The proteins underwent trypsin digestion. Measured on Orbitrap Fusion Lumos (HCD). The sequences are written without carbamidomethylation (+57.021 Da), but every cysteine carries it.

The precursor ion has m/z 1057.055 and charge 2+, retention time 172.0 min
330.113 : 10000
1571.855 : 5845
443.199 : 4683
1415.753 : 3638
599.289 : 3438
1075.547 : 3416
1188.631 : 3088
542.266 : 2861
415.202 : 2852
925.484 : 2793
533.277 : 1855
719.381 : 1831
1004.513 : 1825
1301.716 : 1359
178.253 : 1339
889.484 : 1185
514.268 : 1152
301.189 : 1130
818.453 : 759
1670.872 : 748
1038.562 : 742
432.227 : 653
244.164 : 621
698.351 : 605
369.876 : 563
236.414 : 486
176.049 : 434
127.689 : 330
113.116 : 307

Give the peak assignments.
244.164 (y2+ +PK); 301.189 (y3+ +G); 432.227 (y4+ +M); 533.277 (y5+ +T); 719.381 (y7+ +SV); 818.453 (y8+ +V); 889.484 (y9+ +A); 1004.513 (y10+ +D); 1075.547 (y11+ +A); 1188.631 (y12+ +L); 1301.716 (y13+ +L); 1415.753 (y14+ +N); 1571.855 (y16+ +GV); 330.113 (b3+ +(pyro)-QAM(ox)); 443.199 (b4+ +L); 542.266 (b5+ +V); 599.289 (b6+ +G); 698.351 (b7+ +V); 925.484 (b9+ +NL); 1038.562 (b10+ +L); 415.202 (y4-NH3+); 514.268 (a5+)

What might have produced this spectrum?
(pyro)-QAM(ox)LVGVNLLADAVSVTMGPK
Probability: 99%
Competing matches: none found

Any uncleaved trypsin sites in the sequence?
Missed cleavages: none.

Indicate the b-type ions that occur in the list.
b3, b4, b5, b6, b7, b9 and b10.